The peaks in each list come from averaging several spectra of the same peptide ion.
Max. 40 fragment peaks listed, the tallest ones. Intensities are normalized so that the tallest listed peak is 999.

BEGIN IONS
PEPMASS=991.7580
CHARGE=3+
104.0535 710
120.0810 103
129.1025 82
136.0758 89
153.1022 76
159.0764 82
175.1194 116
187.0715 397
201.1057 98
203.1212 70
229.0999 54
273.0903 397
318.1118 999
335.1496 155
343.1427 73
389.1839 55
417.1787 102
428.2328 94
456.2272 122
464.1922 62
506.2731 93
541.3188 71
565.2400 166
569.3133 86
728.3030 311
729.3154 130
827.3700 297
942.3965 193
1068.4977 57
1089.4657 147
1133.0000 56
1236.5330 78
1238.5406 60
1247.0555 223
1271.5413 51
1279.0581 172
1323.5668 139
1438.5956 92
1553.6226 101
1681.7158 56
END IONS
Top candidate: DAMVPM(ox)GGLLC(cam)MKDDSFFDVYTEC(cam)R - toss-up, 60%; DAMVPMGGLLC(cam)M(ox)KDDSFFDVYTEC(cam)R - toss-up, 40%
Same sequence; the site is what is uncertain.
Protein: Tryptophanase (tnaA, P0A853)
Protein positions: 271-295
Taxon: Escherichia coli
What each peak is (first sequence): {"175.1194": "y1", "335.1496": "y2", "464.1922": "y3", "565.2400": "y4", "728.3030": "y5", "827.3700": "y6", "942.3965": "y7", "1089.4657": "y8", "1236.5330": "y9", "1323.5668": "y10", "1438.5956": "y11", "1553.6226": "y12", "1681.7158": "y13", "1279.0581": "y21^2", "187.0715": "b2", "318.1118": "b3", "417.1787": "b4", "1247.0555": "y21-CH4SO^2", "159.0764": "a2", "389.1839": "a4", "104.0535": "imm(M)", "120.0810": "imm(F)", "136.0758": "imm(Y)", "729.3154": "y5 M+1"}

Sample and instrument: Source organism: Escherichia coli. The peptide ions were fragmented by HCD.